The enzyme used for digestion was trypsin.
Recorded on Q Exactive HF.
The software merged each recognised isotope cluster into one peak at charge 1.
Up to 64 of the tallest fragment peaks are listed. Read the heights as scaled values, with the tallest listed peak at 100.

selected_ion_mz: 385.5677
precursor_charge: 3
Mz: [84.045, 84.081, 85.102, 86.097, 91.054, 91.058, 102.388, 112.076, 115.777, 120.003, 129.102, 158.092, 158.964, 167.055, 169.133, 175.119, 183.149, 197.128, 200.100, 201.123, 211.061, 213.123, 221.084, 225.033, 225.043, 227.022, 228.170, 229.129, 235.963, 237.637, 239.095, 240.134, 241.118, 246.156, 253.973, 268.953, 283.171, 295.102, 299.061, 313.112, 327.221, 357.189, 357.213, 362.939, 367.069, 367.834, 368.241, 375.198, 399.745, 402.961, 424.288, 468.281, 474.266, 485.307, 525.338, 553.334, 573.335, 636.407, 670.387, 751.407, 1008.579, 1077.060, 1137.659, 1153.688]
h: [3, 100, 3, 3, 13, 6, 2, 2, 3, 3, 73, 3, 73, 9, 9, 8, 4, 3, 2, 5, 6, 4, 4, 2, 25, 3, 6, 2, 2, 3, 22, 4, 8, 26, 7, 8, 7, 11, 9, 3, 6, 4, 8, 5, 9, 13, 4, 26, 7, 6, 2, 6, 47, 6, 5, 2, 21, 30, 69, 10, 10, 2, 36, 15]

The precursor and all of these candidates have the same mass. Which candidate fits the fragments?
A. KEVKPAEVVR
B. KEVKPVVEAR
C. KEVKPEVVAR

Pick B, KEVKPVVEAR.

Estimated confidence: 0.99
Annotation:
y1+ 175.119
y2+ 246.156
y3+ 375.198
y4+ 474.266
y4++ 237.637
y5+ 573.335
y6+ 670.387
y7++ 399.745
b3+ 357.213
b4+ 485.307
y1-NH3+ 158.092
y2-NH3+ 229.129
y3-H2O+ 357.189
y9-H2O+ 1008.579
b2-H2O+ 240.134
b2-NH3+ 241.118
b4-NH3+ 468.281
b5-NH3++ 283.171
VKPV internal 424.288
imm. E-H2O 84.045
imm. K-NH3 84.081